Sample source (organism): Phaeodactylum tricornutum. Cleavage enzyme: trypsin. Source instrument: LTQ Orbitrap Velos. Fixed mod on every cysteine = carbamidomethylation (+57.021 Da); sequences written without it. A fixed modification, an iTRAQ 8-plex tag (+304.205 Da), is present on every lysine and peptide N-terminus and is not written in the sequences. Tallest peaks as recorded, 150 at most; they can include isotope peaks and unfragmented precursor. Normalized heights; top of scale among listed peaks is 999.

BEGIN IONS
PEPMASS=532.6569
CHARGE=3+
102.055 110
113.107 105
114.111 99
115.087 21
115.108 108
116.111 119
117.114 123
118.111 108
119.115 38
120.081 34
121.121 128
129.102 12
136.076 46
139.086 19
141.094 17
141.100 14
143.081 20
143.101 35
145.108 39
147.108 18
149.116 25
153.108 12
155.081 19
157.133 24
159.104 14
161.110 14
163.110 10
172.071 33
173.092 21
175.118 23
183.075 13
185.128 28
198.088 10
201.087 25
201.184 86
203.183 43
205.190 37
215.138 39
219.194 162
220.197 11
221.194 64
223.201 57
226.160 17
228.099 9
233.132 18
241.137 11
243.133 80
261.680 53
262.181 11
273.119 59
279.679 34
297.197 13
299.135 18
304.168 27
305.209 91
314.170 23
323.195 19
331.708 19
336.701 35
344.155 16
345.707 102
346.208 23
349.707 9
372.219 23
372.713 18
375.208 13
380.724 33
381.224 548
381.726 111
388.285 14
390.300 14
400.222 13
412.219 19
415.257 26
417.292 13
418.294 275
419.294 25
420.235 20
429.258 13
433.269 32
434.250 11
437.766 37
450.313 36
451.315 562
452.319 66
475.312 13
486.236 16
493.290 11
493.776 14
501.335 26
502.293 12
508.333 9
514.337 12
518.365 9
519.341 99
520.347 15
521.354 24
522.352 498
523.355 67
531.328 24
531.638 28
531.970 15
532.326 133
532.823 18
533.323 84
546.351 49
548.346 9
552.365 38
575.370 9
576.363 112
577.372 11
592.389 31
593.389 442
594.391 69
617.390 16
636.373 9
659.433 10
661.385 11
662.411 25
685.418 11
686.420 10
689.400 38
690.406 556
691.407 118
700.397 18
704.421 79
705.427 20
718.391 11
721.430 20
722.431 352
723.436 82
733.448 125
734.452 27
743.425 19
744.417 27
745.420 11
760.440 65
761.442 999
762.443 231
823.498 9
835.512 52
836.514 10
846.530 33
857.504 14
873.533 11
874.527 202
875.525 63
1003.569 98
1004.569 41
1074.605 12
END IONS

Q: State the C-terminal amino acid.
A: Lysine, i.e. K.

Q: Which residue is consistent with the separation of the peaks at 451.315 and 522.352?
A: The residue mass of alanine (A) is 71.037, which matches the gap of 71.037.

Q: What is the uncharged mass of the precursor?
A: Result 1594.949 Da; calc: (m/z − 1.00728) × 3.

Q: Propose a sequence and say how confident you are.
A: LTGNALEAAK
Est. probability: 0.99

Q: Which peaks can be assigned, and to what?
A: 102.055 = Imm-E, 113.107 = tag reporter, 114.111 = tag reporter, 115.087 = internal AA-CO, 115.108 = tag reporter, 116.111 = tag reporter, 117.114 = tag reporter, 118.111 = tag reporter, 119.115 = tag reporter, 121.121 = tag reporter, 143.081 = internal AA, 157.133 = internal AL-CO, 172.071 = internal GN, 173.092 = internal EA-CO, 183.075 = internal EA-H2O, 185.128 = internal AL, 201.087 = internal EA, 215.138 = internal LE-CO, 226.160 = y1(2+), 243.133 = internal LE, 261.680 = y2(2+), 262.181 = y2(2+) iso1, 273.119 = internal TGN, 297.197 = y3(2+), 305.209 = tag ion, 314.170 = internal ALE, 344.155 = internal TGNA, 390.300 = a1, 418.294 = b1, 419.294 = b1 iso1, 451.315 = y1, 452.319 = y1 iso1, 501.335 = b2-H2O, 519.341 = b2, 520.347 = b2 iso1, 522.352 = y2, 523.355 = y2 iso1, 576.363 = b3, 593.389 = y3, 594.391 = y3 iso1, 662.411 = a4, 690.406 = b4, 691.407 = b4 iso1, 704.421 = y4-H2O, 705.427 = y4-H2O iso1, 722.431 = y4, 723.436 = y4 iso1, 733.448 = a5, 734.452 = a5 iso1, 743.425 = b5-H2O, 744.417 = b5-NH3, 745.420 = b5-NH3 iso1, 761.442 = b5, 762.443 = b5 iso1, 835.512 = y5, 836.514 = y5 iso1, 846.530 = a6, 857.504 = b6-NH3, 874.527 = b6, 875.525 = b6 iso1, 1003.569 = b7, 1004.569 = b7 iso1, 1074.605 = b8

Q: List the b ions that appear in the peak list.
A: b1, b2, b3, b4, b5, b6, b7 and b8.

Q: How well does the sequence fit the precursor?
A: We calculate m/z 532.6574, so the error is -0.9 ppm.